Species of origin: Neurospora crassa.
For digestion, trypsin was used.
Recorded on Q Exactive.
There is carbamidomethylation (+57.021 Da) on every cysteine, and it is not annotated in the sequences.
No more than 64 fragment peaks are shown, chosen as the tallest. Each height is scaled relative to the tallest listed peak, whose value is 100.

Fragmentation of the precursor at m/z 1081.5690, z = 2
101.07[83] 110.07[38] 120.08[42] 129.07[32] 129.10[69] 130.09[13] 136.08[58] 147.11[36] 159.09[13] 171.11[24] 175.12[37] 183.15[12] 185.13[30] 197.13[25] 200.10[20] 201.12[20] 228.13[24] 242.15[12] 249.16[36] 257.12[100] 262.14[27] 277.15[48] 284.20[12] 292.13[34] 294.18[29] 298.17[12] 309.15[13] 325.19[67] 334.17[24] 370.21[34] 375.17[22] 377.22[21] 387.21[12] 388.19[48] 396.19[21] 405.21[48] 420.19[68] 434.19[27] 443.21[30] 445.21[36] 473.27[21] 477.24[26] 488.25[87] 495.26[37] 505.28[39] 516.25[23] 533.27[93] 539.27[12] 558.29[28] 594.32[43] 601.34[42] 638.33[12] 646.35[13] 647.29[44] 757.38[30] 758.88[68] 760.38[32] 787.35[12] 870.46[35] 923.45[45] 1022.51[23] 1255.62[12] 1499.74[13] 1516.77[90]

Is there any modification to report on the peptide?
No, there is none to report.

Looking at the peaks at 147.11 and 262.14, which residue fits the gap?
They sit 115.03 apart, and that matches aspartate (D) (residue mass 115.03).

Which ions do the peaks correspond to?
y1 147.11 | y2 262.14 | y4 434.19 | y7 647.29 | y8 760.38 | y9 923.45 | y10 1022.51 | y15 1516.77 | y15²⁺ 758.88 | b2 129.07 | b3 257.12 | b4 420.19 | b5 533.27 | b6 646.35 | y1-H2O 129.10 | y1-NH3 130.09 | y15-NH3 1499.74 | b5-NH3 516.25 | a2 101.07 | a5 505.28 | LGG internal 228.13 | PPN internal 309.15 | YLG internal 334.17 | PPNS internal 396.19 | QYL internal 405.21 | PPNSV internal 495.26 | PPNSVV internal 594.32 | Y immonium 136.08

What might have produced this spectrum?
GAQYLLPPNSVVYLGGVGDDK
How sure: probable
Not ruled out: none found

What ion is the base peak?
The annotation at m/z 257.12 is b3, which stands for the first 3 residues (GAQ), charge 1+.

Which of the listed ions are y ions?
y1, y2, y4, y7, y8, y9, y10 and y15.